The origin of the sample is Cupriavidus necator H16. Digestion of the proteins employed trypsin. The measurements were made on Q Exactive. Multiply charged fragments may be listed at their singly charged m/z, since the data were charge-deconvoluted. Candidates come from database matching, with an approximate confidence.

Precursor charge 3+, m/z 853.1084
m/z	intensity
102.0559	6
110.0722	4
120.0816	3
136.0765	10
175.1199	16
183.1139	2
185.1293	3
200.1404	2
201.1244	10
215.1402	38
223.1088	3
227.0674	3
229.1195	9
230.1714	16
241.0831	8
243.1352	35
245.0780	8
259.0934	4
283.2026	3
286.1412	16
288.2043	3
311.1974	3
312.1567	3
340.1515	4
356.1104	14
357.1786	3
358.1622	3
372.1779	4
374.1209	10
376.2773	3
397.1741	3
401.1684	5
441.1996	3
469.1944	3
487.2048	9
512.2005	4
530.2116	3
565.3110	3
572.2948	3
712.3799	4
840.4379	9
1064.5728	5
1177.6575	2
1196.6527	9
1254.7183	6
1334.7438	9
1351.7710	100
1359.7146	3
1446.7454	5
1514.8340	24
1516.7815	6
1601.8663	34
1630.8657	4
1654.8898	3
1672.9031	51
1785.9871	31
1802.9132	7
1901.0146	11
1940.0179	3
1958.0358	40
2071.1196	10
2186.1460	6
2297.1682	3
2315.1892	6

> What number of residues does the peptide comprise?
21 residues.

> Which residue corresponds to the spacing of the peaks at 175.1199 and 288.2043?
The observed gap, 113.0844, agrees with the residue mass of leucine or isoleucine (L/I), 113.0841.

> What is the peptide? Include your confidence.
IEEDLGDIASYPGK(+229.16)GAFYNLR
Confidence: confident

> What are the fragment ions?
imm E 102.0559; imm F 120.0816; imm Y 136.0765; y1 175.1199; internal IA 185.1293; internal DL-CO 201.1244; a2 215.1402; internal ED-H2O 227.0674; internal DL 229.1195; cleaved tag 230.1714; internal EE-H2O 241.0831; b2 243.1352; internal ED 245.0780; internal EE 259.0934; internal DLG 286.1412; y2 288.2043; internal EDL-H2O 340.1515; internal EED-H2O 356.1104; internal GDIA 357.1786; internal EDL 358.1622; b3 372.1779; internal EED 374.1209; internal DLGD 401.1684; b4-H2O 469.1944; b4 487.2048; y4 565.3110; y5 712.3799; y7 840.4379; y9 1254.7183; y10-NH3 1334.7438; y10 1351.7710; y11 1514.8340; y12 1601.8663; y13-H2O 1654.8898; y13 1672.9031; y14 1785.9871; y15 1901.0146; y16-H2O 1940.0179; y16 1958.0358; y17 2071.1196; y18 2186.1460; y19-H2O 2297.1682; y19 2315.1892

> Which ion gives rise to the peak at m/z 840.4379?
m/z 840.4379 represents y7, namely the last 7 residues (GAFYNLR), charge 1+.

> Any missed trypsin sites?
No cut occurred after K14, so the count is 1.

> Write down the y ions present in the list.
y1, y2, y4, y5, y7, y9, y10, y11, y12, y13, y14, y15, y16, y17, y18 and y19.

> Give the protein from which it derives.
Enolase (eno, Q0KCE2), residues 409 to 429.